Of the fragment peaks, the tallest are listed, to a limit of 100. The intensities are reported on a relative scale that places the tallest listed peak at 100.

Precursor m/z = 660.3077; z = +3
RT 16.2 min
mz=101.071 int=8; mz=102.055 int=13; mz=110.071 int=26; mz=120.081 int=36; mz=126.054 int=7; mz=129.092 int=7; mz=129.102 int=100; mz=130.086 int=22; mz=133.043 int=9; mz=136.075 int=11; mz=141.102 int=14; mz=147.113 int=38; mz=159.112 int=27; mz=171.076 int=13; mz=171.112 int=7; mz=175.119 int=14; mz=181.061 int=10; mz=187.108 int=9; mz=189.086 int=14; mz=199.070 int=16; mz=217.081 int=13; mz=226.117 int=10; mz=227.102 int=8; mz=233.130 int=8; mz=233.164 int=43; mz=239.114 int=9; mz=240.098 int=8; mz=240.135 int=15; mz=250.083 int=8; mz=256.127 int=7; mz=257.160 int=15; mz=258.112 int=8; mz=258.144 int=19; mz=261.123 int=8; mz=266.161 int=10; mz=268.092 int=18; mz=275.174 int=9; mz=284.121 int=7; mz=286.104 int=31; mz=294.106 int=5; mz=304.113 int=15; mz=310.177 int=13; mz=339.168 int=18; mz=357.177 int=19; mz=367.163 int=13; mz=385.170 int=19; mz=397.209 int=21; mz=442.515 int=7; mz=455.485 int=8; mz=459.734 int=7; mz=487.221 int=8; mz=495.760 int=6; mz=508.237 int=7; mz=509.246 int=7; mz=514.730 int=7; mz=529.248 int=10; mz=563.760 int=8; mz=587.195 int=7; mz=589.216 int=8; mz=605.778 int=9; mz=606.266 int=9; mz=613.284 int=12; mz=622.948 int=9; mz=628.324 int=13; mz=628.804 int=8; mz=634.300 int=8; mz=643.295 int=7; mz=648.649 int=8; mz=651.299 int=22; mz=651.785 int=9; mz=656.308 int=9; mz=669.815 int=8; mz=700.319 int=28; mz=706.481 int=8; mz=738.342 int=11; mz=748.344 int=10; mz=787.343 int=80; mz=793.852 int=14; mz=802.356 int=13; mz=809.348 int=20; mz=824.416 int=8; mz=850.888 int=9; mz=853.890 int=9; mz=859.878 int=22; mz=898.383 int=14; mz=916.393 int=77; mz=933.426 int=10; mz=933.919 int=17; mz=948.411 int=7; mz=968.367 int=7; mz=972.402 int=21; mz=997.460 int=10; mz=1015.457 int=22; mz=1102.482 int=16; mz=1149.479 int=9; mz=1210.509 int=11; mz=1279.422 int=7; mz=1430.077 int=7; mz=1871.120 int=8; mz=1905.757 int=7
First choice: LFDQHKTHYGC[+57.0215]SETQK [0.99]
Calculated mass: 1977.9003 Da
Error: +0.5 ppm
Bond coverage: 10 of 15
Residues whose order the peaks leave open: D3-Q4, T7-H8, G10-E13
Ions assigned: 101.071 (imm. Q), 102.055 (imm. E), 110.071 (imm. H), 120.081 (imm. F), 129.102 (y1-H2O), 130.086 (y1-NH3), 133.043 (imm. C(cam)), 136.075 (imm. Y), 147.113 (y1), 233.164 (a2), 257.160 (y2-H2O), 258.144 (y2-NH3), 275.174 (y2), 487.221 (b4-NH3), 509.246 (internal DQHK), 605.778 (b10-NH3²⁺), 669.815 (y11²⁺), 738.342 (y12²⁺), 793.852 (b13-NH3²⁺), 802.356 (b13²⁺), 809.348 (y7), 850.888 (y14-H2O²⁺), 859.878 (y14²⁺), 933.426 (y15²⁺), 972.402 (y8), 1210.509 (y10)

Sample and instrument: Conditions of this sample: run type: standard. Peptide fragmentation: HCD. Source: synthetic peptides.